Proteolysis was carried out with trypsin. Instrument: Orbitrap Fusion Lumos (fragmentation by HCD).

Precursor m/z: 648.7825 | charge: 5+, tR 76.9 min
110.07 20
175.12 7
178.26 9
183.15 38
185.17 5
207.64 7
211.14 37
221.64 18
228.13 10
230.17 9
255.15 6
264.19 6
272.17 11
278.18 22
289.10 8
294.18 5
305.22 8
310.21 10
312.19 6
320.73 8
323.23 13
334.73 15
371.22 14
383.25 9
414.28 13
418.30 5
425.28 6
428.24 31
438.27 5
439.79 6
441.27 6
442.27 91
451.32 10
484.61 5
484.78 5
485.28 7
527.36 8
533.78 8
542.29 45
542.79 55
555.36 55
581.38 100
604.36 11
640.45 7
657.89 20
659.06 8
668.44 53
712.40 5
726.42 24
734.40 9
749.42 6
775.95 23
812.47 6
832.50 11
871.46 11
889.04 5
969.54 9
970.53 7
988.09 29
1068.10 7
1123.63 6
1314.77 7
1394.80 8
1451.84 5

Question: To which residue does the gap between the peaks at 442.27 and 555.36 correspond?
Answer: The separation is 113.09, consistent with leucine or isoleucine (L/I) at residue mass 113.08.

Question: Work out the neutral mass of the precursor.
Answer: It comes to 3238.876 Da, via (m/z − 1.00728) × 5.

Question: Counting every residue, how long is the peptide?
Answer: A total of 23 residues.

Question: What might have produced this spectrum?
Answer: [TMTpro]-HLLPLVQC[Carbamidomethyl]PTLIVHGEK[TMTpro]DPLVPR (90%)

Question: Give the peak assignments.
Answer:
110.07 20 Imm-H
175.12 7 y1
178.26 9 n/a
183.15 38 internal-LP-CO
185.17 5 n/a
207.64 7 n/a
211.14 37 internal-LP
221.64 18 b1 2+
228.13 10 internal-VQ
230.17 9 n/a
255.15 6 y2-NH3
264.19 6 n/a
272.17 11 y2
278.18 22 b2 2+
289.10 8 internal-QC[Carbamidomethyl]
294.18 5 internal-PTL-H2O
305.22 8 intact tag
310.21 10 internal-PLV
312.19 6 internal-PTL
320.73 8 n/a
323.23 13 n/a
334.73 15 b3 2+
371.22 14 n/a
383.25 9 b4 2+
414.28 13 a1
418.30 5 n/a
425.28 6 internal-PTLI
428.24 31 n/a
438.27 5 internal-PLVQ
439.79 6 b5 2+
441.27 6 n/a
442.27 91 b1
451.32 10 n/a
484.61 5 y10 3+
484.78 5 n/a
485.28 7 n/a
527.36 8 a2
533.78 8 n/a
542.29 45 n/a
542.79 55 n/a
555.36 55 b2
581.38 100 y5
604.36 11 n/a
640.45 7 a3
657.89 20 y9 2+
659.06 8 y15 3+
668.44 53 b3
712.40 5 y16 3+
726.42 24 y10 2+
734.40 9 internal-GEK[TMTpro]D
749.42 6 n/a
775.95 23 y11 2+
812.47 6 n/a
832.50 11 y12 2+
871.46 11 n/a
889.04 5 y13 2+
969.54 9 n/a
970.53 7 n/a
988.09 29 y15 2+
1068.10 7 y16 2+
1123.63 6 y17-NH3 2+
1314.77 7 y9
1394.80 8 n/a
1451.84 5 y10

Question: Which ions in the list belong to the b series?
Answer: b1, b2, b3, b4 and b5.

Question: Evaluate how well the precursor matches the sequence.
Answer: The mass error is -3.5 ppm, as the calculated m/z is 648.7847.

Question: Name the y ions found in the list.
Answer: y1, y2, y5, y9, y10, y11, y12, y13, y15 and y16.

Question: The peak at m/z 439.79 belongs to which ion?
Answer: m/z 439.79: b5 2+, the first 5 residues (HLLPL), charge 2+.